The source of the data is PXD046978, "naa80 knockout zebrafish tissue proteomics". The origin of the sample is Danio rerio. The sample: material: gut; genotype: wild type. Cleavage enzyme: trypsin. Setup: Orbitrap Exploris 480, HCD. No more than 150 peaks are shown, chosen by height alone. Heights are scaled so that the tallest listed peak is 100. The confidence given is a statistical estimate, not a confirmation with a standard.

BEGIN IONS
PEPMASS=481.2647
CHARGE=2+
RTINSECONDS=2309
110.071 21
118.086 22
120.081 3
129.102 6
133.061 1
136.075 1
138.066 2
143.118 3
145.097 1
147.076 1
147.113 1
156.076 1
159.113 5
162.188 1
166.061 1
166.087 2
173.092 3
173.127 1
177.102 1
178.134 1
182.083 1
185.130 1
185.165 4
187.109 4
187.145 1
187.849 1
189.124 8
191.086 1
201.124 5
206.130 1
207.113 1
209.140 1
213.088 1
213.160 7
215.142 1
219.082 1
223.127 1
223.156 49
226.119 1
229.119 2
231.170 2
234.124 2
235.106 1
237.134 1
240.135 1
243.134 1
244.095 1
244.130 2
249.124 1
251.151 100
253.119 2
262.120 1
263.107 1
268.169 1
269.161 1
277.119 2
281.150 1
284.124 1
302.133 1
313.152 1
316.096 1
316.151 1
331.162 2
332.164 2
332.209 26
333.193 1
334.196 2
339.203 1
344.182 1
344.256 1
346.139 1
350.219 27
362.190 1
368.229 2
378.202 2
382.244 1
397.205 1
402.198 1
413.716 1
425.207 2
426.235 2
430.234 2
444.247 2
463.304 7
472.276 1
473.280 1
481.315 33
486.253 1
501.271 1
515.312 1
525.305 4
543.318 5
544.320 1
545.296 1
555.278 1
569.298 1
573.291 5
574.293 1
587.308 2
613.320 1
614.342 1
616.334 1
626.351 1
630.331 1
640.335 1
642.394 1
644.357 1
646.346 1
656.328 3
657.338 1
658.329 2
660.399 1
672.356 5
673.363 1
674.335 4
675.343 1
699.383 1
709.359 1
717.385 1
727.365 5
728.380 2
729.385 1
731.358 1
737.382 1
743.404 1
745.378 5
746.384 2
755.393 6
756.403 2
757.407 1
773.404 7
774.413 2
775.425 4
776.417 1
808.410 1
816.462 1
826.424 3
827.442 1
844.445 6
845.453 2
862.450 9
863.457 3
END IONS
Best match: VSDKLETAV
Chance of being right: 0.99
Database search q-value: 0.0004
From protein: Non-selective voltage-gated ion channel VDAC2 (vdac2, Q8AWD0)
Taxon: Danio rerio
Neutral mass: 960.515 Da
Termini: one end was not made by the enzyme
Order not fixed by the main ion series: none
Annotation: 118.086 is y1 | 189.124 is y2 | 660.399 is y6 | 775.425 is y7 | 862.450 is y8 | 187.109 is b2 | 302.133 is b3 | 430.234 is b4 | 543.318 is b5 | 672.356 is b6 | 773.404 is b7 | 844.445 is b8 | 642.394 is y6-H2O | 284.124 is b3-H2O | 525.305 is b5-H2O | 755.393 is b7-H2O | 378.202 is b7-H2O^2+ | 826.424 is b8-H2O | 413.716 is b8-H2O^2+ | 159.113 is a2 | 313.152 is int SDK-H2O | 331.162 is int SDK | 344.182 is int LET | 444.247 is int SDKL | 472.276 is int KLET | 486.253 is int DKLE | 544.320 is b5 isotope | 673.363 is b6 isotope | 774.413 is b7 isotope | 845.453 is b8 isotope | 863.457 is y8 isotope